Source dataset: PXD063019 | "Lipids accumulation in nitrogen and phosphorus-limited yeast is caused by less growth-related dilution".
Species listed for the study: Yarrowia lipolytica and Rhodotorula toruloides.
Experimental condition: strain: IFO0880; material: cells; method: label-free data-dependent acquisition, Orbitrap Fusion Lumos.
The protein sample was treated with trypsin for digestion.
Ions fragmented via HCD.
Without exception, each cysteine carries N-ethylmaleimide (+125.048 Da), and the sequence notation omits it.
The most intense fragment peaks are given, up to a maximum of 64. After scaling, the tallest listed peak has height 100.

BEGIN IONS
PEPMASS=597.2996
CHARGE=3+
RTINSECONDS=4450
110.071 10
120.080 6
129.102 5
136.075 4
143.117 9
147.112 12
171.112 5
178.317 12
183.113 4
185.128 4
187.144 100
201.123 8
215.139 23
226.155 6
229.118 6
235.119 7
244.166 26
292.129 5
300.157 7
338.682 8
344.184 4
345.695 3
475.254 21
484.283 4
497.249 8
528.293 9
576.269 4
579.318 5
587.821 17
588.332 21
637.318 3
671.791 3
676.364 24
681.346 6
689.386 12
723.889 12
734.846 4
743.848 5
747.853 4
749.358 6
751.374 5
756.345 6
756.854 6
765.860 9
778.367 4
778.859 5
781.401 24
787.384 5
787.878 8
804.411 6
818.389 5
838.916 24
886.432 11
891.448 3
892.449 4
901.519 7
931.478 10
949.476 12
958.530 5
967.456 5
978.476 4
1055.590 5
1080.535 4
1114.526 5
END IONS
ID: LDDSGRLEIDPAFWR, probability 0.90
Modified residues: none
Calculated monoisotopic mass: 1788.8795 Da
Bond coverage: 6 of 14
Measured neutral mass: 1788.877 Da
Residues the ladder does not order: S4-E8, I9-D10, A12-R15
Identified fragments: 579.318 (y4), 676.364 (y5), 338.682 (y5^2), 723.889 (y12^2), 781.401 (y13^2), 838.916 (y14^2), 229.118 (b2), 886.432 (b8), 1114.526 (b10), 201.123 (a2), 120.080 (immonium F)